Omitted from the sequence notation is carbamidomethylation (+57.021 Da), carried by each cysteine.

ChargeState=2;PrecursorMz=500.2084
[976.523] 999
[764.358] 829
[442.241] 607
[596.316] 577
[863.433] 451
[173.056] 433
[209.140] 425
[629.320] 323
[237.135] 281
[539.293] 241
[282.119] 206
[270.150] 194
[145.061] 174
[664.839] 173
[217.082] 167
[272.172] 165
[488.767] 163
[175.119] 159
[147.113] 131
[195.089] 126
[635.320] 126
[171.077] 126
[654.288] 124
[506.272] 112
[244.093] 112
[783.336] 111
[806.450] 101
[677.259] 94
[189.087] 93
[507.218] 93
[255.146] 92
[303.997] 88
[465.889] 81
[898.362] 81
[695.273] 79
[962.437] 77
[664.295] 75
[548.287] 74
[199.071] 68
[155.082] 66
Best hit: TDEFCQ(+0.98)AK (highly likely)
PTMs: deamidation on Q6; Chemical formula: C41H62N10O17S; Theoretical neutral mass: 998.4015 Da; Bond coverage: 5 of 7; Species: Bos taurus; Order taken from the database: C5-A7
Fragment assignments: y1 (147.113); a2 (189.087); b2-18 (199.071); b2 (217.082); y4 (507.218); y5 (654.288); y6 (783.336); y7 (898.362)

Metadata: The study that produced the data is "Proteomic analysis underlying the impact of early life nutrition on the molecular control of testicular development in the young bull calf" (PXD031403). Sampled organism(s): Bos taurus. Conditions of this sample: material: testes parenchyma. Enzyme: trypsin. Instrument: Q Exactive (fragmentation by HCD).